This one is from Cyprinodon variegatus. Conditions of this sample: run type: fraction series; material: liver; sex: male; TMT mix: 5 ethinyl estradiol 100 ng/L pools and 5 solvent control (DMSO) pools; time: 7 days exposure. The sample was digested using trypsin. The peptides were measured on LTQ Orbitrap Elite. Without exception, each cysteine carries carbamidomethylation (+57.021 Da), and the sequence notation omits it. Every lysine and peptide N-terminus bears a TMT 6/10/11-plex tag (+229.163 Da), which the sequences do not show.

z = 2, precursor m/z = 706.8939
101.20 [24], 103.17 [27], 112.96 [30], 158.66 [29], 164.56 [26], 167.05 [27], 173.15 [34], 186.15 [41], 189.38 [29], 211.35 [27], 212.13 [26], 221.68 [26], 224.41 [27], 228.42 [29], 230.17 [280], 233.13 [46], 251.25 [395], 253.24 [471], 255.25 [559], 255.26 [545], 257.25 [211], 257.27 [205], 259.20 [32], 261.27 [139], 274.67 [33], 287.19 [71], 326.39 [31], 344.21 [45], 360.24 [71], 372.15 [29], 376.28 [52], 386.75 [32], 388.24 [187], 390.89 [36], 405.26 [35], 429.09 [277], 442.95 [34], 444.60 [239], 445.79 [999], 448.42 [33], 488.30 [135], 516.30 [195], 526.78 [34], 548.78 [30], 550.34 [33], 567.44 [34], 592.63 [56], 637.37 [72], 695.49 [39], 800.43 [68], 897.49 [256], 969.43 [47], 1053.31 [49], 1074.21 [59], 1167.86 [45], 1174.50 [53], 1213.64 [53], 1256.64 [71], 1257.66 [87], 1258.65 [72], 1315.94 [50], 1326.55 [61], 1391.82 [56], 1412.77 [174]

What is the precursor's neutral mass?
In daltons, 1411.773, from (m/z − 1.00728) × 2.

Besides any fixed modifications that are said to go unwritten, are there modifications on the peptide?
No, none.

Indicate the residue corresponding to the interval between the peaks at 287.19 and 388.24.
That is a gap of 101.05, so it matches threonine (T) (residue mass 101.05).

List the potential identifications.
GTQPYSSSK [99%]

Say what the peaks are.
cleaved tag 230.17
a1+ 259.20
b1+ 287.19
a2+ 360.24
y1+ 376.28
b2+ 388.24
a3+ 488.30
b3+ 516.30
y3+ 550.34
y4+ 637.37
y5+ 800.43
y6+ 897.49
prec+ 1412.77

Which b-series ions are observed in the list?
b1, b2 and b3.

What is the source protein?
3-keto-steroid reductase/17-beta-hydroxysteroid dehydrogenase 7 (A0A3Q2CSL6), residues 221 to 229.